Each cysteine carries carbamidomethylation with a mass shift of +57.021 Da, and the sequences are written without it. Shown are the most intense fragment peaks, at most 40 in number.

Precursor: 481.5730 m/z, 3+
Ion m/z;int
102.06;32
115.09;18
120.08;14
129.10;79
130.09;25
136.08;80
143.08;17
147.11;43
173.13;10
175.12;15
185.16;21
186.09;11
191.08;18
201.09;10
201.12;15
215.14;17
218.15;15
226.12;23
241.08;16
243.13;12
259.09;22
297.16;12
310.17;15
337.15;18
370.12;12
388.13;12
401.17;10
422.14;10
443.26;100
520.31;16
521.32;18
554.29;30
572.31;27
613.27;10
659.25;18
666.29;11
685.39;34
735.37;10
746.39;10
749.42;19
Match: AAEEEEVIEPQAK, confident, 99%
PTMs: none
Chemical formula: C61H99N15O25
Matched intensity: 55%
Neutral mass: 1441.697 Da
Cleavage: one end was not made by the enzyme
Order not fixed by the main ion series: P10-Q11
Peak identities:
443.26	y4
129.10	y1-H2O
147.11	y1
685.39	y6
102.06	immonium E
554.29	y5-H2O
572.31	y5
130.09	y1-NH3
115.09	a2
659.25	b6
143.08	b2
218.15	y2
201.12	y2-NH3
370.12	internal-EEE-H2O
297.16	internal-PQA
388.13	internal-EEE
401.17	b4

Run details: Sample origin: Arabidopsis thaliana. The study asks how heat stress changes the nuclear proteome of Arabidopsis seedlings. Nuclei were isolated from 15-day-old Col-0 seedlings at 22 °C, after 37 °C for 4 h or 24 h, and after 24 h recovery at 22 °C, with three biological replicates each, and analysed by label-free quantification. Cleaved with trypsin. These spectra were measured on Q Exactive Plus.